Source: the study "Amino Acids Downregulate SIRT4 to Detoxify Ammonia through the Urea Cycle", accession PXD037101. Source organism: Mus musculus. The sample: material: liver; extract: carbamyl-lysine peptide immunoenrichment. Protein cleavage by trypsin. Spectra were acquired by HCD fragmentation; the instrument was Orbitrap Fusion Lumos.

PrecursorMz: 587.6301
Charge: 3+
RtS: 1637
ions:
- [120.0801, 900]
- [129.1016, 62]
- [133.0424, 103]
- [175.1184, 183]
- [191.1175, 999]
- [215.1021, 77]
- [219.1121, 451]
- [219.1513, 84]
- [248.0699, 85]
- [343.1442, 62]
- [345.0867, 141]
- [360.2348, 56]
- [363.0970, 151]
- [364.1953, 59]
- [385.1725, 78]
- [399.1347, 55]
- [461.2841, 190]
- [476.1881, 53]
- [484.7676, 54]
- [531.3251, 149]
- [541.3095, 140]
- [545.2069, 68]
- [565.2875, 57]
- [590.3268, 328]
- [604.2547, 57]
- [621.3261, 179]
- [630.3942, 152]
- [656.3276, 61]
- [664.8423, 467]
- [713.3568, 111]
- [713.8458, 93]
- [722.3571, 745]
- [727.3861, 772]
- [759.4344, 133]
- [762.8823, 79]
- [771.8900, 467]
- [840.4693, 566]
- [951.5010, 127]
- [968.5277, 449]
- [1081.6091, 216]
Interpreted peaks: 120.0801 imm(F), 133.0424 imm(C(cam)), 175.1184 y1, 191.1175 a2, 215.1021 int VD, 219.1121 b2, 248.0699 int SC(cam), 345.0867 int DSC(cam)-H2O, 360.2348 y2, 363.0970 int DSC(cam), 364.1953 y5^2, 461.2841 y3, 484.7676 y7^2, 541.3095 y8^2, 590.3268 y4, 621.3261 y9^2, 656.3276 y10-NH3^2, 664.8423 y10^2, 713.3568 y11-H2O^2, 713.8458 y11-NH3^2, 722.3571 y11^2, 727.3861 y5, 762.8823 y12-H2O^2, 771.8900 y12^2, 840.4693 y6, 951.5010 y7-NH3, 968.5277 y7, 1081.6091 y8
Candidate sequences: {"AFVDSC(cam)LQLHETK(cam)R": 0.90}
Mods: carbamidomethylation on C6 and carbamidomethylation on K13
Molecular formula: C75H121N23O24S
Share of listed intensity explained: 89%
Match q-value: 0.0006
Species: Mus musculus